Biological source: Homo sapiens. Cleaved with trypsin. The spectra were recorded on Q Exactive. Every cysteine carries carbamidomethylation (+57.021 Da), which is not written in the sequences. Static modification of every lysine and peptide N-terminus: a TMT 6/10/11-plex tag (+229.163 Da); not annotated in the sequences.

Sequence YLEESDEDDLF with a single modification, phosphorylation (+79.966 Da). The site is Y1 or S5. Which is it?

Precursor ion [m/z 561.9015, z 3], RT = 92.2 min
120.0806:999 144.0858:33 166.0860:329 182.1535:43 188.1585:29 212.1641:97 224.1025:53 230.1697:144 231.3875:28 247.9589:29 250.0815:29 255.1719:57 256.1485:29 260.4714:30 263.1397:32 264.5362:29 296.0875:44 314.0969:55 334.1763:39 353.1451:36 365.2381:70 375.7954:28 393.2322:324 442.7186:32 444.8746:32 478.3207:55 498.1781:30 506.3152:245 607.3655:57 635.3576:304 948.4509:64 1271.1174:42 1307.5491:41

Modification at S5 explains b1 at 393.2322, b2 at 506.3152 and b3 at 635.3576; modification at Y1 does not. The peptide is YLEES[+79.9663]DEDDLF, with the modification on S5.

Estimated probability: 0.99
Interpreted peaks:
- 166.0860: y1 +F
- 393.2322: b1 +Y
- 506.3152: b2 +L
- 635.3576: b3 +E
- 948.4509: b6-H3PO4
- 1307.5491: b9-H3PO4
- 365.2381: a1
- 478.3207: a2
- 607.3655: a3
- 120.0806: imm(F)
- 230.1697: tag ion